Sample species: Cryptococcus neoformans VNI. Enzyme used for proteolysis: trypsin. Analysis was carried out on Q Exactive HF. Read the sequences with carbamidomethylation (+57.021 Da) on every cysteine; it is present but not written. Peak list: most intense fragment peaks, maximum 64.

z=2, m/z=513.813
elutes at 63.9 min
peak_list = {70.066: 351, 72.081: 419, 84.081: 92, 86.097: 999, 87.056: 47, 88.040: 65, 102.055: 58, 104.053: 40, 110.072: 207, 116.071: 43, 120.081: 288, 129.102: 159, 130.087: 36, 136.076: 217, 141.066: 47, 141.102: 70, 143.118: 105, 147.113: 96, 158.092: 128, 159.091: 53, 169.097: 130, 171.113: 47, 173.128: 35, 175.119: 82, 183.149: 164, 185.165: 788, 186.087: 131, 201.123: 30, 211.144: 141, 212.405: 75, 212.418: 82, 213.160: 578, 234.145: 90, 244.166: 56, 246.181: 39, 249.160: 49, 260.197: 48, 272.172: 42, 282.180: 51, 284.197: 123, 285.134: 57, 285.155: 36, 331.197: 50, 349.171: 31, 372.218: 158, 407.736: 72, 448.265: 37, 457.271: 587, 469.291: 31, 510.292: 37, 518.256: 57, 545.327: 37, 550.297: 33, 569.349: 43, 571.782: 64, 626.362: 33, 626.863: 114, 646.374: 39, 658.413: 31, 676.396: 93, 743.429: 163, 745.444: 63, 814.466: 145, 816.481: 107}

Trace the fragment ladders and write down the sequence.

The precursor ion at m/z 513.813 carries charge 2+, so its neutral mass is 1025.611 Da.

y ions read from the C-terminal end; the starting point is water plus a proton (19.018):
y1 147.113: +128.095 = K
y2 244.166: +97.053 = P
y3 331.197: +87.031 = S
y5 545.327: +214.130 = a gap that may be L/I + T (this step gives no order)
y6 658.413: +113.086 = L/I
y7 745.444: +87.031 = S
y8 816.481: +71.037 = A
Difference between MH+ and the last y ion: 210.14 = a gap that may be L/I + P (this step gives no order)

b series, read from the N-terminus, beginning at a proton (1.007):
b2 211.144: +210.137 = a gap that may be L/I + P (this step gives no order)
b3 282.180: +71.036 = A

From these steps alone: <gap 210.137>ASL<gap 214.130>SPK. Read L as L or I.

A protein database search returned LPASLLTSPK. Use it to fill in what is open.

The gap of 210.137 is LP, calculated 210.137.
The gap of 214.130 is LT, calculated 214.132.
Its calculated mass is 1025.612 Da, and the precursor gives 1025.611.

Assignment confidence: almost certain
Peak assignments: y1 (147.113) | y2 (244.166) | y3 (331.197) | y5 (545.327) | y6 (658.413) | y7 (745.444) | y8 (816.481) | y9²⁺ (457.271) | b2 (211.144) | b3 (282.180) | y1-H2O (129.102) | y1-NH3 (130.087) | y9-H2O²⁺ (448.265) | a2 (183.149) | immonium P (70.066) | immonium K-NH3 (84.081) | immonium L/I (86.097)
Likely co-fragmented peptide: VIAPALIDSK, 2+, precursor 513.81. Ions: b2 (213.160) | y2 (234.145) | b3 (284.197) | y3 (349.171) | y6 (646.374) | y7 (743.429) | y8 (814.466)